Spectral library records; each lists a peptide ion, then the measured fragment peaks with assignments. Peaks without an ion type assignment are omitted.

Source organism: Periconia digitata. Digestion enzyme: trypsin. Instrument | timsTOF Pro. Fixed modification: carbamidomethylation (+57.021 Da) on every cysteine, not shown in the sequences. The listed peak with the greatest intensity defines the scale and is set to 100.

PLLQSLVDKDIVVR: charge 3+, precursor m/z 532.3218
329.181[4] = internal LQS; 356.226[3] = y3-NH3; 422.745[3] = y7²⁺; 472.277[3] = y8²⁺; 539.317[3] = b5; 572.335[5] = y10²⁺; 601.371[24] = y5; 627.845[5] = y11-NH3²⁺; 634.386[6] = b6-H2O; 844.501[7] = y7;
866.503[12] = b8; 943.556[7] = y8; 1056.622[7] = y9; 1125.644[3] = y10-H2O; 1143.663[5] = y10; 1271.727[29] = y11; 1384.802[100] = y12; 1497.900[32] = y13
Confidence: confident